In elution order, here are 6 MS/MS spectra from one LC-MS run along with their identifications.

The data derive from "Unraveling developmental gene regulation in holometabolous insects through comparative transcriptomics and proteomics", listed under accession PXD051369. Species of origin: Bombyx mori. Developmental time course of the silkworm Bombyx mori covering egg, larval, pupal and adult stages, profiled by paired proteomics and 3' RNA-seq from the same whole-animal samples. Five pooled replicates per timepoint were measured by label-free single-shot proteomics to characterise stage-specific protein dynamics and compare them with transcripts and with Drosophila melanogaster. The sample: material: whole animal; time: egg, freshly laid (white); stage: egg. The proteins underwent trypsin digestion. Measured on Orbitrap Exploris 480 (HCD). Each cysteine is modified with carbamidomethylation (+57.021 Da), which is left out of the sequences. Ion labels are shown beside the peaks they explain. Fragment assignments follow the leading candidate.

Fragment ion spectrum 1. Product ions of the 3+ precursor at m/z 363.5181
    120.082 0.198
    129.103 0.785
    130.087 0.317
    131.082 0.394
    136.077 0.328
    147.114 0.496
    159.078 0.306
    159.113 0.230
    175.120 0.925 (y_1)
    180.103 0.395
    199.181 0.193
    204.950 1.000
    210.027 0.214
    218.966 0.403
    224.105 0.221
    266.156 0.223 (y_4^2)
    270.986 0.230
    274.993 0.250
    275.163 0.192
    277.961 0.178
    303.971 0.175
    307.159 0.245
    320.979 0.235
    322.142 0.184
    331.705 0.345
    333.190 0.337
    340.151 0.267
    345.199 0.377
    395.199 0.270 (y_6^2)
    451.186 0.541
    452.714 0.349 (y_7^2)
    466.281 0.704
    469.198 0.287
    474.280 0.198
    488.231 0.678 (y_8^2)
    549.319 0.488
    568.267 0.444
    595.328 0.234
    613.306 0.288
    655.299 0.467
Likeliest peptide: LADEEARER
Estimated probability: 0.99
Cleavages seen: 5 of 8

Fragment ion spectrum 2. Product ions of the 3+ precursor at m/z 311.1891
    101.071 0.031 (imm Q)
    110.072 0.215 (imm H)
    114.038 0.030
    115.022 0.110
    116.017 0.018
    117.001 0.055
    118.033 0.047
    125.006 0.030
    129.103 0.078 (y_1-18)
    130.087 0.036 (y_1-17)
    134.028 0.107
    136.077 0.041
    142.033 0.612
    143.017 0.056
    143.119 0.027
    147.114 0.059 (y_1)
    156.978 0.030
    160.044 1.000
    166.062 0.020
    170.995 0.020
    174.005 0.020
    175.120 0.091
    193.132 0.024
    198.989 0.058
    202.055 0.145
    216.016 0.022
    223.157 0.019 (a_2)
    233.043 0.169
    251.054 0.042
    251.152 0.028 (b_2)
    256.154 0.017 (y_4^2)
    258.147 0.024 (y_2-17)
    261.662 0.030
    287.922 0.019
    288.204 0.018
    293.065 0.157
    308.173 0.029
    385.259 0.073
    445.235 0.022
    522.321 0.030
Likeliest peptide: LHAVHVQK
Estimated probability: 0.90
Cleavages seen: 3 of 7
Source protein: Mini-chromosome maintenance complex-binding protein (100286771, A0A8R2GB24)
Location: 277-284

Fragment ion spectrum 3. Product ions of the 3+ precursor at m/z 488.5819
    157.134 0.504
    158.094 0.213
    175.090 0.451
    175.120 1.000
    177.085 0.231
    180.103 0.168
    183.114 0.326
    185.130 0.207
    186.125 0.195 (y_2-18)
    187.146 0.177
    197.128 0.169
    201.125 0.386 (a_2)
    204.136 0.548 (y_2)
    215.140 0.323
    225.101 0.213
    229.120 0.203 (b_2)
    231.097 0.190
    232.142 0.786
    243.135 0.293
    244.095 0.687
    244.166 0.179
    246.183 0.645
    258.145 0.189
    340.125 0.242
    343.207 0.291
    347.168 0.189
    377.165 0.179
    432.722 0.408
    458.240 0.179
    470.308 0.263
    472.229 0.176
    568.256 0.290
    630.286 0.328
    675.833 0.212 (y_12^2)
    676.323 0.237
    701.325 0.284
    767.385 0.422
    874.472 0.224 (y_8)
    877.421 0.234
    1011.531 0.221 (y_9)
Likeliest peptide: IDSHHSNLENLGK
Estimated probability: 0.90
Cleavages seen: 5 of 12

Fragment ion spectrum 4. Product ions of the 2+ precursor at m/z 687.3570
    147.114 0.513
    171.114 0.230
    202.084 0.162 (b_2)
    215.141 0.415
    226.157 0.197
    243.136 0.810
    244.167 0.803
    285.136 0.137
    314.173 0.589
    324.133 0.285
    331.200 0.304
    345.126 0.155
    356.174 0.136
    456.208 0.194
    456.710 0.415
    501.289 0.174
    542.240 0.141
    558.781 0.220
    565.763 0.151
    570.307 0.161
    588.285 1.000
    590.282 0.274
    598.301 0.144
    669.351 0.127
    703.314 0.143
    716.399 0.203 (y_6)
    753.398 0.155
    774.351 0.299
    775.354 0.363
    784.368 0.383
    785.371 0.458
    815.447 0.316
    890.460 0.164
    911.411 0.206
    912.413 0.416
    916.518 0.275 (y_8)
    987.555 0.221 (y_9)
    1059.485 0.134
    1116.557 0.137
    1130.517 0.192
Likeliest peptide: NSNAATVAVEELR
Estimated probability: 0.90
Cleavages seen: 4 of 12
Source protein: Lamin Dm0 (101743323, A0A8R1WPW6)
Location: 310-322

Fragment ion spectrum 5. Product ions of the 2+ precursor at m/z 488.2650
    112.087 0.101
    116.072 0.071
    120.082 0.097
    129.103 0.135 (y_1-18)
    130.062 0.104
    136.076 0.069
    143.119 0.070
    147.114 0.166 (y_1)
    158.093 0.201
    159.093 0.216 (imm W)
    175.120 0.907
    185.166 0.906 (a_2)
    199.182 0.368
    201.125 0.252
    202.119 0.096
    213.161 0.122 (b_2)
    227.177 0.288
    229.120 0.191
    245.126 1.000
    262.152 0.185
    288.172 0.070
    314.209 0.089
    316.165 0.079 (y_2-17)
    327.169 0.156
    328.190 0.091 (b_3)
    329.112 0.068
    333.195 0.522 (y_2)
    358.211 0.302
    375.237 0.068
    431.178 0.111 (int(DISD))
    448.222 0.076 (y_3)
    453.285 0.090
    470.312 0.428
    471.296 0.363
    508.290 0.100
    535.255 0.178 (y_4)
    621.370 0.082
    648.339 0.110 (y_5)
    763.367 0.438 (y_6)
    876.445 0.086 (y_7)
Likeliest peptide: VIDISDWK
Estimated probability: 0.99
Cleavages seen: 7 of 7

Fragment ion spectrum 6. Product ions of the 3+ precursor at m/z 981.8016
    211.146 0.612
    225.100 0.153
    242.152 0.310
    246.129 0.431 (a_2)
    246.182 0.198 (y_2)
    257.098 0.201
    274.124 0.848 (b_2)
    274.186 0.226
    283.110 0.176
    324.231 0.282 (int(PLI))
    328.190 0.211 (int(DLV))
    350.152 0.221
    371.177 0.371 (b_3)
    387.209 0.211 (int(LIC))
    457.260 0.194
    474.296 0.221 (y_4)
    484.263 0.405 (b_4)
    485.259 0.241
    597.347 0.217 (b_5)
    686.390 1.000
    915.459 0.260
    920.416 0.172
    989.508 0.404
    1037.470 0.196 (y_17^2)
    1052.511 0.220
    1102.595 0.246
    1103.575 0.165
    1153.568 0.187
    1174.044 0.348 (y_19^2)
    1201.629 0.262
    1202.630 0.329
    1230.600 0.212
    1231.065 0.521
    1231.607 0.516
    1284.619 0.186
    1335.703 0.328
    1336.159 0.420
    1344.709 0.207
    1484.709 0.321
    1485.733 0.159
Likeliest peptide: ICPLICILNSCDCRPGYVYDDLVK
Estimated probability: 0.90
Cleavages seen: 7 of 23
Source protein: Zonadhesin-like (A0A8R2R4Q9)
Location: 1175-1198